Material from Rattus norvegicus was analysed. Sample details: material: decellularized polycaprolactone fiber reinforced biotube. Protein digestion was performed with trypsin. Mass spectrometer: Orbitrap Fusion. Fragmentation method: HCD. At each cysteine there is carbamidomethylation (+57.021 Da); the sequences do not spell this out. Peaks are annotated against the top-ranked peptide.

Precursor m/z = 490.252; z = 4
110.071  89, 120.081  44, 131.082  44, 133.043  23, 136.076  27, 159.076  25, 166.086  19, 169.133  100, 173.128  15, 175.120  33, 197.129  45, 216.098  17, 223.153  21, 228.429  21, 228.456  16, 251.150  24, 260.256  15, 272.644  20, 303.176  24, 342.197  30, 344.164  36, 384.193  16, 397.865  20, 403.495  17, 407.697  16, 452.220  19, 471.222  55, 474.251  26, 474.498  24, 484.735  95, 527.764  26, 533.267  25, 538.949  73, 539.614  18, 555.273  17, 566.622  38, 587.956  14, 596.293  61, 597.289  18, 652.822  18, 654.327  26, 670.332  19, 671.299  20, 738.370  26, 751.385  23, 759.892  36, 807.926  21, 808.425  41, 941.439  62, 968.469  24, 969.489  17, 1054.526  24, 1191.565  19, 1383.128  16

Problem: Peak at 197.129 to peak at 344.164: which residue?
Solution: A gap of 147.035 fits methionine (M) with oxidation, residue mass 147.035.

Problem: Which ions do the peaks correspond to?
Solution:
m/z 175.120: y1
m/z 303.176: y2
m/z 941.439: y8
m/z 471.222: y8++
m/z 1054.526: y9
m/z 527.764: y9++
m/z 1191.565: y10
m/z 596.293: y10++
m/z 397.865: y10+++
m/z 807.926: y14++
m/z 538.949: y14+++
m/z 587.956: y15+++
m/z 197.129: b2
m/z 344.164: b3
m/z 654.327: b6
m/z 759.892: b14++
m/z 169.133: a2
m/z 474.251: precursor-CH4SO++++
m/z 223.153: internal-IH-CO
m/z 251.150: internal-IH
m/z 110.071: H immonium
m/z 133.043: C(cam) immonium
m/z 474.498: precursor-CH4SO++++ 13C
m/z 808.425: y14++ 13C

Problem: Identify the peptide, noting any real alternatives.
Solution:
1. PVM(ox)PNVIHIGGINCHQR - probable, 95%

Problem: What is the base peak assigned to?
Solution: m/z 169.133 is assigned as a2, that is, the first 2 residues (PV), charge 1+, minus CO.

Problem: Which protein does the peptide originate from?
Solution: UDP-glucuronosyltransferase 1A7 (Ugt1a7, Q64633), residues 265 to 281; it is shared, with other genes numbering 2.

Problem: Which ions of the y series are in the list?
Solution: y1, y2, y8, y9, y10, y14 and y15.

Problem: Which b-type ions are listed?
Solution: b2, b3, b6 and b14.